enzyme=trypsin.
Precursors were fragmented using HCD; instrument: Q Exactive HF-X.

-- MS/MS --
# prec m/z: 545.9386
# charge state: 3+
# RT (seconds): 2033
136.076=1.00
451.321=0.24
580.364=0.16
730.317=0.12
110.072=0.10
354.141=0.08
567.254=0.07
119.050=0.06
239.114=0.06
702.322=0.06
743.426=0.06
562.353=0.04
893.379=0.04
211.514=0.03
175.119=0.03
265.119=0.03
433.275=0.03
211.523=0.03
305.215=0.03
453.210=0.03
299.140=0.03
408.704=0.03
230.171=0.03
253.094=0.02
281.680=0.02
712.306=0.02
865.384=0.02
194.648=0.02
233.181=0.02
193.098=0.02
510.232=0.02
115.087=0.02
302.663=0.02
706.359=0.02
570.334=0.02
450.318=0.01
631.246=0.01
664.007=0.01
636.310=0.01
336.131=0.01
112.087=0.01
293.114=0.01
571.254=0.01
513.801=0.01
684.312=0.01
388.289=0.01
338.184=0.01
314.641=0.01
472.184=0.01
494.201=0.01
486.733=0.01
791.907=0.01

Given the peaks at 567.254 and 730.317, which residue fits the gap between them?
Gap of 163.063 observed, consistent with residue mass 163.063 for tyrosine (Y).

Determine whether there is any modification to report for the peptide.
Yes. Modification list: a TMTpro tag on K11.

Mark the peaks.
* 451.321 = y1
* 580.364 = y2
* 743.426 = y3
* 239.114 = b2
* 354.141 = b3
* 453.210 = b4
* 510.232 = b5
* 567.254 = b6
* 730.317 = b7
* 893.379 = b8
* 562.353 = y2-H2O
* 281.680 = y2-H2O++
* 336.131 = b3-H2O
* 712.306 = b7-H2O
* 702.322 = a7
* 865.384 = a8
* 253.094 = int(HD)
* 265.119 = int(YE-CO)
* 293.114 = int(YE)
* 110.072 = H immonium
* 136.076 = Y immonium
* 305.215 = whole tag

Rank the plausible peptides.
- THDVGGYYYEK(+304.21) [0.99]

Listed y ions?
y1, y2 and y3.

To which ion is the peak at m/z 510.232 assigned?
m/z: 510.232 | Ion: b5 | Description: the first 5 residues (THDVG), charge 1+

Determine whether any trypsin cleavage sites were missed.
Missed cleavages: none.

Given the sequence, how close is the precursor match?
The calculated m/z comes out at 545.9373, for an error of +2.3 ppm.